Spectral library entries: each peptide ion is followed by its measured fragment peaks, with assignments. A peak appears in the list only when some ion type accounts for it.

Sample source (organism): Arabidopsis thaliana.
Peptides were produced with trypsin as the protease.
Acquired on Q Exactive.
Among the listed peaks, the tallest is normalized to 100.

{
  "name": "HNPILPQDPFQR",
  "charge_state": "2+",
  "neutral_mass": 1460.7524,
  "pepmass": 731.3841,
  "Mz": [175.119, 183.149, 211.145, 212.104, 224.114, 226.118, 235.084, 252.109, 325.187, 341.147, 438.271, 462.248, 530.275, 547.299, 575.333, 664.367, 870.415, 887.437, 915.468, 1000.522, 1113.597, 1193.629, 1210.657, 1324.699],
  "abundance": [6, 3, 3, 2, 5, 2, 14, 63, 7, 2, 2, 7, 2, 55, 8, 3, 2, 41, 6, 12, 5, 2, 100, 5],
  "label": ["y1", "internal PI-CO", "internal PI", "internal NP", "a2", "internal PQ", "b2-NH3", "b2", "internal NPI", "internal PQD", "internal NPIL", "b4", "y4-NH3", "y4", "b5", "internal PILPQD", "y7-NH3", "y7", "b8", "y8", "y9", "y10-NH3", "y10", "y11"]
}
Certainty: 0.99

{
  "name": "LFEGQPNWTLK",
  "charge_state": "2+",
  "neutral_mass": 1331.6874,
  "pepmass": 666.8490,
  "Mz": [147.112, 186.087, 212.103, 233.164, 249.123, 260.197, 261.159, 277.118, 315.130, 361.244, 547.320, 758.417, 943.504, 1054.525, 1072.538],
  "abundance": [11, 9, 12, 72, 12, 8, 38, 10, 8, 11, 12, 100, 49, 20, 66],
  "label": ["y1", "internal GQ", "internal PN", "a2", "internal FE-CO", "y2", "b2", "internal FE", "internal EGQ", "y3", "y4", "y6", "y8", "y9-H2O", "y9"]
}
Certainty: 0.99